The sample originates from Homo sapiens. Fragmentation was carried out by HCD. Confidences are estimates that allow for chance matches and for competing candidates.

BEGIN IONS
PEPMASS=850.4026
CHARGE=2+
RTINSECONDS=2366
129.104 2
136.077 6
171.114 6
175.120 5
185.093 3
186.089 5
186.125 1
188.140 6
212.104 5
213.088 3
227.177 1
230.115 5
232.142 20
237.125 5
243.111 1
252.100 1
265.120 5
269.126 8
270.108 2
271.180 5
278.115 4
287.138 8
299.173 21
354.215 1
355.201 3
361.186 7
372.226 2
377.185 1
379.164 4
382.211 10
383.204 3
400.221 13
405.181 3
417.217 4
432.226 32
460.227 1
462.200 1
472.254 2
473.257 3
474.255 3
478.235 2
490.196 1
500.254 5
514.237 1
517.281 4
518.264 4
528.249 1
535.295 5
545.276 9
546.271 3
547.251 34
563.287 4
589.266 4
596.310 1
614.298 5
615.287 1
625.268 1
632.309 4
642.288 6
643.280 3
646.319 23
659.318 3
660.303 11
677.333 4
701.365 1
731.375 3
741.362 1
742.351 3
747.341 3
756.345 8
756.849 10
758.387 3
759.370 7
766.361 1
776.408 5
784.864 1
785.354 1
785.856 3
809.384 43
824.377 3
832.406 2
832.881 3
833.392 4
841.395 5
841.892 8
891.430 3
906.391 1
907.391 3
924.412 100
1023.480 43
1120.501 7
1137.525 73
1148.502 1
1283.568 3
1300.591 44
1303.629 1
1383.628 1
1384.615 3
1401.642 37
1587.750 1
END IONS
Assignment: LGQTYNVDYVDAEGR
Confidence: 99%
PTMs: none
Error: +3.4 ppm
Backbone bonds with an ion: 13 of 14
From protein: F-box only protein 15 (FBXO15, Q8NCQ5)
Organism: Homo sapiens
Observed mass: 1698.791 Da
Annotated peaks: [(175.120, "y1 +R"), (232.142, "y2 +G"), (361.186, "y3 +E"), (432.226, "y4 +A"), (547.251, "y5 +D"), (646.319, "y6 +V"), (809.384, "y7 +Y"), (924.412, "y8 +D"), (1023.480, "y9 +V"), (1137.525, "y10 +N"), (1300.591, "y11 +Y"), (1401.642, "y12 +T"), (171.114, "b2 +LG"), (299.173, "b3 +Q"), (400.221, "b4 +T"), (563.287, "b5 +Y"), (677.333, "b6 +N"), (891.430, "b8 +VD"), (907.391, "y8-NH3"), (1120.501, "y10-NH3"), (1283.568, "y11-NH3"), (642.288, "y11-NH3^2+"), (1383.628, "y12-H2O"), (1384.615, "y12-NH3"), (756.345, "y13-H2O^2+"), (784.864, "y14-H2O^2+"), (785.354, "y14-NH3^2+"), (382.211, "b4-H2O"), (545.276, "b5-H2O"), (659.318, "b6-H2O"), (660.303, "b6-NH3"), (758.387, "b7-H2O"), (759.370, "b7-NH3"), (271.180, "a3"), (372.226, "a4"), (535.295, "a5"), (841.395, "prec-H2O^2+"), (841.892, "prec-NH3^2+"), (186.089, "int GQ"), (212.104, "int QT-H2O"), (230.115, "int QT"), (237.125, "int TY-CO"), (265.120, "int TY"), (269.126, "int GQT-H2O"), (278.115, "int YN"), (287.138, "int GQT"), (377.185, "int YNV"), (379.164, "int TYN"), (478.235, "int TYNV"), (136.077, "Imm-Y"), (756.849, "y13-H2O^2+ isotope")]